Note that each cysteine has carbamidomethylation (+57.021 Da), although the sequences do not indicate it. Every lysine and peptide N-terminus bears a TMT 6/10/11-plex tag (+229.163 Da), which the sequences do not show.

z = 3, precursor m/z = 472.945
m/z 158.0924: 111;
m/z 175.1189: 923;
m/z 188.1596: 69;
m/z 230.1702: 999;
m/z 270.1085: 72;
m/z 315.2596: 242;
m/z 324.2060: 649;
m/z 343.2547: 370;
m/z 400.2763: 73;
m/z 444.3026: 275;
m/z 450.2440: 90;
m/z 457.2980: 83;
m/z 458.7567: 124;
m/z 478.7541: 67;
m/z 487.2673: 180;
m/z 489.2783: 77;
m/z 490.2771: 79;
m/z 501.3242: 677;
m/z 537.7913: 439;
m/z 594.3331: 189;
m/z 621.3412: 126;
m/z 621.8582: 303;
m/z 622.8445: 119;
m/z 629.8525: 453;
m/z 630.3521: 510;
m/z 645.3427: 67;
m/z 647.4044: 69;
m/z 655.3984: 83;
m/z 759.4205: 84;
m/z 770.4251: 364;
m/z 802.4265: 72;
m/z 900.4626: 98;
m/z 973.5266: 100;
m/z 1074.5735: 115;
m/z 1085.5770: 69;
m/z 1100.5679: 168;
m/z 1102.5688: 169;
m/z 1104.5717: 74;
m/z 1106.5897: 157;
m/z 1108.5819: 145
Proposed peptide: LTGPGDKDR (confident)
Mods: only the fixed ones
Share of listed intensity explained: 70%
Bond coverage: 6 of 8
Neutral mass: 1415.813 Da
Residues whose order the peaks leave open: P4-G5, K7-D8
Peak assignments:
m/z 158.0924: 111 y1-NH3;
m/z 175.1189: 923 y1;
m/z 188.1596: 69 ?;
m/z 230.1702: 999 whole tag;
m/z 270.1085: 72 internal-PGD;
m/z 315.2596: 242 a1;
m/z 324.2060: 649 y3^2;
m/z 343.2547: 370 b1;
m/z 400.2763: 73 ?;
m/z 444.3026: 275 b2;
m/z 450.2440: 90 y6-NH3^2;
m/z 457.2980: 83 ?;
m/z 458.7567: 124 y6^2;
m/z 478.7541: 67 y7-NH3^2;
m/z 487.2673: 180 y7^2;
m/z 489.2783: 77 ?;
m/z 490.2771: 79 ?;
m/z 501.3242: 677 b3;
m/z 537.7913: 439 y8^2;
m/z 594.3331: 189 ?;
m/z 621.3412: 126 ?;
m/z 621.8582: 303 b8^2;
m/z 622.8445: 119 ?;
m/z 629.8525: 453 ?;
m/z 630.3521: 510 ?;
m/z 645.3427: 67 internal-GDKD;
m/z 647.4044: 69 y3;
m/z 655.3984: 83 b5;
m/z 759.4205: 84 ?;
m/z 770.4251: 364 b6;
m/z 802.4265: 72 y5-NH3;
m/z 900.4626: 98 ?;
m/z 973.5266: 100 y7;
m/z 1074.5735: 115 y8;
m/z 1085.5770: 69 ?;
m/z 1100.5679: 168 ?;
m/z 1102.5688: 169 ?;
m/z 1104.5717: 74 ?;
m/z 1106.5897: 157 ?;
m/z 1108.5819: 145 ?

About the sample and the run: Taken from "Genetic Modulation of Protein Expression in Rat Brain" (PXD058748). Organism of origin: Rattus norvegicus. Sample details: material: whole brain. The digestion used trypsin. Peptides were fragmented with HCD and the spectra were recorded on Orbitrap Fusion.